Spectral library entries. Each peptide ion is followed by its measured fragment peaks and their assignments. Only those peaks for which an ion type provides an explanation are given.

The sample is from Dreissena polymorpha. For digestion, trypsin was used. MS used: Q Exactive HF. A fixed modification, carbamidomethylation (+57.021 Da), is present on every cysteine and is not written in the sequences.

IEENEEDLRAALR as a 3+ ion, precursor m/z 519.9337
mass=158.092, height=13 y1-17
mass=175.119, height=55 y1
mass=215.139, height=58 a2
mass=243.134, height=24 b2
mass=271.176, height=5 y2-17
mass=288.201, height=3 y2
mass=350.234, height=100 y6(2+)
mass=359.240, height=3 y3
mass=407.748, height=13 y7(2+)
mass=430.279, height=19 y4
mass=472.266, height=15 y8(2+)
mass=536.790, height=3 y9(2+)
mass=569.350, height=9 y5-17
mass=593.813, height=25 y10(2+)
mass=649.329, height=25 y11-18(2+)
mass=658.334, height=75 y11(2+)
mass=699.460, height=3 y6
mass=713.850, height=21 y12-18(2+)
mass=722.855, height=69 y12(2+)
mass=797.461, height=8 y7-17
mass=926.505, height=4 y8-17
Certainty: 99%

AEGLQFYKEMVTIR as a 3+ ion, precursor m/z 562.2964
mass=120.081, height=41 immonium F
mass=136.076, height=42 immonium Y
mass=143.118, height=46 internal-GL-28
mass=158.092, height=4 y1-17
mass=171.113, height=24 internal-GL
mass=173.092, height=100 a2
mass=173.128, height=4 internal-VT-28
mass=175.119, height=46 y1
mass=187.144, height=4 internal-TI-28
mass=201.088, height=42 b2
mass=201.123, height=6 internal-VT
mass=215.140, height=3 internal-TI
mass=242.149, height=5 internal-LQ
mass=248.140, height=14 internal-QF-28
mass=258.109, height=15 b3
mass=271.176, height=11 y2-17
mass=276.134, height=4 internal-QF
mass=288.203, height=7 y2
mass=292.165, height=13 internal-YK
mass=299.172, height=34 internal-GLQ
mass=389.251, height=28 y3
mass=438.749, height=10 y7(2+)
mass=488.322, height=28 y4
mass=619.361, height=35 y5
mass=648.846, height=7 y10-18(2+)
mass=649.335, height=22 y10-17(2+)
mass=730.388, height=5 y6-18
mass=742.901, height=6 y12(2+)
mass=748.404, height=69 y6
mass=876.501, height=69 y7
mass=1039.562, height=61 y8
mass=1186.627, height=46 y9
mass=1297.658, height=5 y10-17
mass=1314.686, height=12 y10
Certainty: 99%

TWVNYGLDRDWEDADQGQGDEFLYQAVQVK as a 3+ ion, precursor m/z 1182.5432
mass=246.181, height=8 y2
mass=260.140, height=53 a2
mass=288.134, height=100 b2
mass=299.171, height=14 internal-QAV
mass=356.228, height=15 y3-18
mass=357.214, height=17 y3-17
mass=363.167, height=5 internal-YQA
mass=374.240, height=26 y3
mass=387.203, height=17 b3
mass=473.308, height=20 y4
mass=501.240, height=5 b4
mass=544.346, height=29 y5
mass=655.380, height=7 y6-17
mass=664.311, height=8 b5
mass=672.408, height=26 y6
mass=835.471, height=52 y7
mass=852.378, height=4 b14-18(2+)
mass=948.552, height=19 y8
mass=1095.633, height=13 y9
mass=1105.544, height=6 b9
mass=1220.564, height=7 b10
mass=1224.656, height=8 y10
mass=1396.714, height=43 y12
mass=1406.654, height=8 b11
mass=1407.655, height=13 b11 isotope
mass=1507.734, height=7 y13-17
mass=1535.693, height=17 b12
mass=1581.777, height=24 y14
mass=1650.732, height=25 b13
mass=1721.766, height=12 b14
mass=1836.781, height=23 b15
Certainty: 99%

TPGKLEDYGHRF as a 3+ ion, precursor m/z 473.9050
mass=102.055, height=6 immonium E
mass=110.072, height=25 immonium H
mass=112.088, height=5 immonium R-17
mass=120.081, height=75 immonium F
mass=136.076, height=100 immonium Y
mass=171.113, height=41 a2
mass=199.108, height=16 b2
mass=230.126, height=21 y3(2+)
mass=258.638, height=6 y4(2+)
mass=283.175, height=18 internal-PGK
mass=322.187, height=15 y2
mass=340.169, height=20 y5(2+)
mass=440.224, height=24 y11(3+)
mass=459.243, height=26 y3
mass=516.268, height=77 y4
mass=611.305, height=7 y10(2+)
mass=679.330, height=55 y5
mass=794.358, height=27 y6
mass=923.401, height=37 y7
mass=1036.477, height=37 y8
Certainty: 99%